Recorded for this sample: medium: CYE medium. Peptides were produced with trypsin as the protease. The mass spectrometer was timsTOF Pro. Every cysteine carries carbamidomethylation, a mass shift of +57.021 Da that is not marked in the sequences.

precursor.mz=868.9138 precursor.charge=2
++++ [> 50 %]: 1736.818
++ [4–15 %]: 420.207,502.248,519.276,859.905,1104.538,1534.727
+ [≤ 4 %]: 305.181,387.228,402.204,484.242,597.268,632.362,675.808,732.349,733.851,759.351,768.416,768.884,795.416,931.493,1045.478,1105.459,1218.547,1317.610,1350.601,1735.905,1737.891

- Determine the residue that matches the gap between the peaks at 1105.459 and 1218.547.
  A difference of 113.088 is observed; it matches leucine or isoleucine (L/I), residue mass 113.084.

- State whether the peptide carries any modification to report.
  Yes, the peptide carries deamidation on N13.

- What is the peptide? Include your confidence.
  {"TTAIDMGDHYLVN(deam)GTK": 0.99}

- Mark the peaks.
  305.181 y3 | 387.228 b4 | 402.204 y4-H2O | 420.207 y4 | 484.242 b5-H2O | 502.248 b5 | 519.276 y5 | 632.362 y6 | 675.808 y12^2 | 732.349 y13^2 | 759.351 y14-NH3^2 | 795.416 y7 | 859.905 precursor-H2O^2 | 1104.538 y10 | 1105.459 b10 | 1218.547 b11 | 1317.610 b12 | 1350.601 y12 | 1534.727 y14 | 1736.818 precursor